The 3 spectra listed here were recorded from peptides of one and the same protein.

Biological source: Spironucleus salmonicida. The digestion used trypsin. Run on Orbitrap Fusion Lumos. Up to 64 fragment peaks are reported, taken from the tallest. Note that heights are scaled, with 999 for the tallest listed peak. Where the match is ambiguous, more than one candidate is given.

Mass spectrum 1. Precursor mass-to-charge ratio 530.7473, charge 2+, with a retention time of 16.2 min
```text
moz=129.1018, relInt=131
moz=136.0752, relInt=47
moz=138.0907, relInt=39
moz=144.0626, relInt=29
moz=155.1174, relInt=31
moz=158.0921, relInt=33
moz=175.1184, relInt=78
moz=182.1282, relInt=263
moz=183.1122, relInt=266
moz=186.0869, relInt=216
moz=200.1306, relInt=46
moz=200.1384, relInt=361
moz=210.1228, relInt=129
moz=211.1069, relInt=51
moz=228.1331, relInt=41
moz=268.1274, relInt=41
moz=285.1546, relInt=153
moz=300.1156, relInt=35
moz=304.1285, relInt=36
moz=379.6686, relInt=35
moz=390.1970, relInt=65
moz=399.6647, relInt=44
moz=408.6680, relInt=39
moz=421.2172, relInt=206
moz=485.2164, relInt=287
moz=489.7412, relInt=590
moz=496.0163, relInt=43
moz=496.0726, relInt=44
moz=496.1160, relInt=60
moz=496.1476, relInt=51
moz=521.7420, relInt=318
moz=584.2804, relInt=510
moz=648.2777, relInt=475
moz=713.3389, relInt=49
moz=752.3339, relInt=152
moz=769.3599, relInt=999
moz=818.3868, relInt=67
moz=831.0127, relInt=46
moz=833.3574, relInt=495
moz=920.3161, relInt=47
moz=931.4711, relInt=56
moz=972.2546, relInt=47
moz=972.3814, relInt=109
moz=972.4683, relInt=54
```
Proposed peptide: QVGQYYM(ox)R [firm]
Labelled peaks: 769.3599 y6-CH4SO+, 584.2804 y4-CH4SO+, 833.3574 y6+, 648.2777 y4+, 200.1384 a2+, 521.7420 precursor-H2O++, 485.2164 y3+, 421.2172 y3-CH4SO+, 285.1546 b3+, 210.1228 b2-H2O+, 175.1184 y1+, 211.1069 b2-NH3+, 136.0752 immonium Y, 228.1331 b2+, 268.1274 b3-NH3+, 408.6680 y6-NH3++, 158.0921 y1-NH3+

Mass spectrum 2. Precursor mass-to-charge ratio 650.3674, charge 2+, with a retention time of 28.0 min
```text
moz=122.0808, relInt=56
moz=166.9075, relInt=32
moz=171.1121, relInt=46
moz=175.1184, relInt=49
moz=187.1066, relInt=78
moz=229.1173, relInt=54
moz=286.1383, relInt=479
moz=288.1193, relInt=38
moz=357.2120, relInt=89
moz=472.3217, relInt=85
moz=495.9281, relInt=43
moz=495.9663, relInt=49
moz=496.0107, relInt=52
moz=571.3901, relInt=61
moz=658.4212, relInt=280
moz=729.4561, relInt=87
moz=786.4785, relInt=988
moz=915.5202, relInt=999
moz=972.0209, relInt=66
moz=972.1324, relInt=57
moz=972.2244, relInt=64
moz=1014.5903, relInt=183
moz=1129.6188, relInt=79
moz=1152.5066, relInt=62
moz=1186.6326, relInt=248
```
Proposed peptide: IGDVEGASVALLR [firm]
Labelled peaks: 915.5202 y9+, 786.4785 y8+, 286.1383 b3+, 658.4212 y6+, 1186.6326 y12+, 1014.5903 y10+, 729.4561 y7+, 472.3217 y4+, 1129.6188 y11+, 187.1066 int SV, 571.3901 y5+, 229.1173 int VE, 175.1184 y1+, 171.1121 b2+

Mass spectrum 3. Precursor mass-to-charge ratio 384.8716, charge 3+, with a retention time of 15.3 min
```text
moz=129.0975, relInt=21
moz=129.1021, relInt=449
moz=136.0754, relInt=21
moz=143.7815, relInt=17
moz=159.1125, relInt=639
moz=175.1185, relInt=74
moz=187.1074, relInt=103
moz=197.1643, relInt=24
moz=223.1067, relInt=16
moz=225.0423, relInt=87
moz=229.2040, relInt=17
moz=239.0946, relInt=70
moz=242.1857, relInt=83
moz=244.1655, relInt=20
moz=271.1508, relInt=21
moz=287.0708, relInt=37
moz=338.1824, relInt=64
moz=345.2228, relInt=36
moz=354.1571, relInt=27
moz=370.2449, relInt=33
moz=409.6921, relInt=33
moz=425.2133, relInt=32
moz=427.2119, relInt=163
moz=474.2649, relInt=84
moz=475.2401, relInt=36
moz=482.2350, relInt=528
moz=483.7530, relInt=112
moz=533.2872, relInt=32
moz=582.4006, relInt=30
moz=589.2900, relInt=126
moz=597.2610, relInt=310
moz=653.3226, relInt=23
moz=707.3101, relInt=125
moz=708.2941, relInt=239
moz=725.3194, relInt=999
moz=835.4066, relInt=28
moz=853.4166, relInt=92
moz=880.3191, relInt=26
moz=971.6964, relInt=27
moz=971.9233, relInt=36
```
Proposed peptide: SVLKQDGSYR [firm]
Labelled peaks: 725.3194 y6+, 159.1125 a2+, 482.2350 y4+, 597.2610 y5+, 708.2941 y6-NH3+, 427.2119 y7++, 707.3101 y6-H2O+, 483.7530 y8++, 187.1074 b2+, 853.4166 y7+, 242.1857 int LK, 175.1185 y1+, 338.1824 y2+, 475.2401 y8-NH3++, 370.2449 int LKQ, 425.2133 y3+, 533.2872 y9++, 835.4066 y7-H2O+, 354.1571 y6-H2O++, 136.0754 immonium Y

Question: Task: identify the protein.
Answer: WD40 repeat protein (SS50377_12331, V6LV98).

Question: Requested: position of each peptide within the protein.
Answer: SVLKQDGSYR (419-428), QVGQYYMR (919-926), IGDVEGASVALLR (985-997).

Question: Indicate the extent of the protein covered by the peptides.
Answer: The sequence coverage is 31 of 1364 residues, equal to 2%.